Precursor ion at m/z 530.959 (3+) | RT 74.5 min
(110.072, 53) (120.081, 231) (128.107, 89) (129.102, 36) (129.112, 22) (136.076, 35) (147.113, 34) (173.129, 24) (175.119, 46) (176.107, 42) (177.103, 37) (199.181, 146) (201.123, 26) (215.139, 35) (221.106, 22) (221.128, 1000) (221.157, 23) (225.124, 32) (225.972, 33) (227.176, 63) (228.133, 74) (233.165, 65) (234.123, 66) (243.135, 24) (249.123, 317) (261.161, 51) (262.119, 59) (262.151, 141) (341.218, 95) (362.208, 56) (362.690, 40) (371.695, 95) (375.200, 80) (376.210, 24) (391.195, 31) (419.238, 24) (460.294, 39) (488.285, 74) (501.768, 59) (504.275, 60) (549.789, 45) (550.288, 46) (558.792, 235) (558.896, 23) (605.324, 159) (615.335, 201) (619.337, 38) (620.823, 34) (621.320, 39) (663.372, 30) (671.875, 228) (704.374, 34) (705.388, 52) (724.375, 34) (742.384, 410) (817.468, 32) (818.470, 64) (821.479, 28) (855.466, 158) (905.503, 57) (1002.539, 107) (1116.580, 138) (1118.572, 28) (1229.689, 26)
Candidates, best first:
- TFLINFIHTLESR | 99%
Mods: none | Elemental formula: C74H115N19O20 | Matched intensity: 84% | Observed mass: 1589.855 Da | Residues the ladder does not order: T1-F2
Peak identities:
175.119: y1
262.151: y2
391.195: y3
504.275: y4
605.324: y5
742.384: y6
371.695: y6(2+)
855.466: y7
1002.539: y8
501.768: y8(2+)
1116.580: y9
558.792: y9(2+)
615.335: y10(2+)
671.875: y11(2+)
249.123: b2
362.208: b3
724.375: y6-18
362.690: y6-18(2+)
549.789: y9-18(2+)
663.372: y11-17(2+)
221.128: a2
199.181: int(LI-28)
215.139: int(TL)
225.124: int(LE-18)
227.176: int(LI)
228.133: int(IN)
233.165: int(FL-28)
234.123: int(NF-28)
243.135: int(LE)
261.161: int(FL)
262.119: int(NF)
341.218: int(LIN)
375.200: int(INF)
488.285: int(FLIN)
110.072: Imm-H
120.081: Imm-F
129.112: Imm-R
550.288: y9-18(2+) M+1

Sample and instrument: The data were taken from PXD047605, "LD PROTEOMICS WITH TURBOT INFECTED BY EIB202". The origin of the sample is Scophthalmus maximus. Recorded for this sample: material: liver lipid droplets; time: 48 hours post-injection; treatment: PBS injection (control). The proteins were cleaved with trypsin. The mass spectrometer used was Q Exactive HF, with HCD as the fragmentation method.